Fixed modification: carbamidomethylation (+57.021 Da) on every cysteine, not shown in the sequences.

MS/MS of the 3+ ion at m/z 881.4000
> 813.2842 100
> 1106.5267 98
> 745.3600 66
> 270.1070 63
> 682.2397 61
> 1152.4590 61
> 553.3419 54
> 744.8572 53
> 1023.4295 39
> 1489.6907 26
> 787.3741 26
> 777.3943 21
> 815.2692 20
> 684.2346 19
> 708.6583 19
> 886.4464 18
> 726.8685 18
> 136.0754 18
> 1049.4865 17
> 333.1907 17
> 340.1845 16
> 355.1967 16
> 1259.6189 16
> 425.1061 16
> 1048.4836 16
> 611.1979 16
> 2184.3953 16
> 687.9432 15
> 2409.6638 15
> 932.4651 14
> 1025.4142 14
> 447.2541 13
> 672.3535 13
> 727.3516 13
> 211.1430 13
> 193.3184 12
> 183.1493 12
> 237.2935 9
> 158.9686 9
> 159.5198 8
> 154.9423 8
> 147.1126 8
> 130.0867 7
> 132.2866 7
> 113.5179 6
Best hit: HCQ[Deamidated]SVAMPIEPGDIGYVDTTHWK
P(correct): 55%
Alternative assignments: HCQSVAMPIEPGDIGYVDTTHWK isolated at M+1, probability 35%
Precursor neutral mass: 2641.178 Da
Peak identities (best match):
> 813.2842 100 (n/a)
> 1106.5267 98 (y9)
> 745.3600 66 (y13²⁺ isotope)
> 270.1070 63 (a2)
> 682.2397 61 (n/a)
> 1152.4590 61 (n/a)
> 553.3419 54 (n/a)
> 744.8572 53 (y13²⁺)
> 1023.4295 39 (n/a)
> 1489.6907 26 (n/a)
> 787.3741 26 (y6)
> 777.3943 21 (n/a)
> 815.2692 20 (n/a)
> 684.2346 19 (n/a)
> 708.6583 19 (n/a)
> 886.4464 18 (y7)
> 726.8685 18 (n/a)
> 136.0754 18 (Y immonium)
> 1049.4865 17 (y8)
> 333.1907 17 (y2)
> 340.1845 16 (internal PIE)
> 355.1967 16 (n/a)
> 1259.6189 16 (n/a)
> 425.1061 16 (n/a)
> 1048.4836 16 (n/a)
> 611.1979 16 (n/a)
> 2184.3953 16 (n/a)
> 687.9432 15 (n/a)
> 2409.6638 15 (n/a)
> 932.4651 14 (n/a)
> 1025.4142 14 (n/a)
> 447.2541 13 (n/a)
> 672.3535 13 (y5)
> 727.3516 13 (n/a)
> 211.1430 13 (n/a)
> 193.3184 12 (n/a)
> 183.1493 12 (n/a)
> 237.2935 9 (n/a)
> 158.9686 9 (n/a)
> 159.5198 8 (n/a)
> 154.9423 8 (n/a)
> 147.1126 8 (y1)
> 130.0867 7 (y1-NH3)
> 132.2866 7 (n/a)
> 113.5179 6 (n/a)

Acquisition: In terms of species, the sample is from Homo sapiens. Proteolysis was carried out with trypsin. Fragmentation used: HCD.